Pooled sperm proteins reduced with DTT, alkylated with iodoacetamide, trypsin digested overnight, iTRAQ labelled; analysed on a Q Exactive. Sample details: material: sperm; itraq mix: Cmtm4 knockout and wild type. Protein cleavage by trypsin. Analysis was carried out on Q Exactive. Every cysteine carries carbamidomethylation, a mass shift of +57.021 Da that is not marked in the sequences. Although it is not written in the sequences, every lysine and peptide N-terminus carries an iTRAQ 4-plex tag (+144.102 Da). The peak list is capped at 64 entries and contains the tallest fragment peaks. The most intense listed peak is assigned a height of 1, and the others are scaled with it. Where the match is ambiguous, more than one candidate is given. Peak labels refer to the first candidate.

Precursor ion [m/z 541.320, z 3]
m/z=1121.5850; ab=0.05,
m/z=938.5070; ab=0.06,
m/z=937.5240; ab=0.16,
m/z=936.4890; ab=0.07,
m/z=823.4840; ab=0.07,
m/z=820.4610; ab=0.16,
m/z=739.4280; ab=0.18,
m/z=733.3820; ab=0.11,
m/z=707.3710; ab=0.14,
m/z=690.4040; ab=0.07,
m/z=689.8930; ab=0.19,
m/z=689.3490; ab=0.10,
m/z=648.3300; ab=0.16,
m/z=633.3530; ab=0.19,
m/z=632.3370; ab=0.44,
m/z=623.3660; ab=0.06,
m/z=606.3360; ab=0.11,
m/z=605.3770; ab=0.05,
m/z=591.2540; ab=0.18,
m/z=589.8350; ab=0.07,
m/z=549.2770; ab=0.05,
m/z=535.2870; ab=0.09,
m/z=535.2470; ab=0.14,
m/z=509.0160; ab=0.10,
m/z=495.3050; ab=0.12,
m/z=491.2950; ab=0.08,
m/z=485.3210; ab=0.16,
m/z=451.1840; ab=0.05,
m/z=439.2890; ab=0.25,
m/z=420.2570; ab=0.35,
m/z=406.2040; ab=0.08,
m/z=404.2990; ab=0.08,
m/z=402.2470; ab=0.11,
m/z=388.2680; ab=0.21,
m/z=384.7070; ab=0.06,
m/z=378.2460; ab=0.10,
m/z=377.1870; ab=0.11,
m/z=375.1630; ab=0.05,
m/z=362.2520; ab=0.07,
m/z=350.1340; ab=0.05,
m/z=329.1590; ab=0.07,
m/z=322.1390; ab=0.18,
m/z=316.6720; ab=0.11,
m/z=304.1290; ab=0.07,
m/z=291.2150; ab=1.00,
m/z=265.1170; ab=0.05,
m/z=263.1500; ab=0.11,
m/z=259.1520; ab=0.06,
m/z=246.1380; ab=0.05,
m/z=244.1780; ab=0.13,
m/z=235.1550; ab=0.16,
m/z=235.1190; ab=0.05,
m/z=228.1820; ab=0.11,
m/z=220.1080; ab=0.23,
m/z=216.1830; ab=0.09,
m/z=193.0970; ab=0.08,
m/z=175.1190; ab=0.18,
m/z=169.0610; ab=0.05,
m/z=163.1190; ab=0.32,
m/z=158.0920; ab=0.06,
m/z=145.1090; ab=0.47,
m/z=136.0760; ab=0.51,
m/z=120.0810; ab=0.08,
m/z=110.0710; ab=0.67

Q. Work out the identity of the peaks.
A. 291.2150: y1 +K, 404.2990: y2 +I, 605.3770: y4 +SN, 439.2890: y5(2+) +K, 589.8350: y8(2+) +GED, 633.3530: y9(2+) +S, 689.8930: y10(2+) +L, 244.1780: b1 +V, 216.1830: a1, 145.1090: whole tag

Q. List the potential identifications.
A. {"VLSGEDKSNIK": "confident, 99%"}

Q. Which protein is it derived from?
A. Hemoglobin subunit alpha (Hba, P01942), residues 2 to 12; number of other genes with the same peptide: 7.

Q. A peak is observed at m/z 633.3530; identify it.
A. m/z 633.3530 represents y9(2+), namely the last 9 residues (SGEDKSNIK), charge 2+.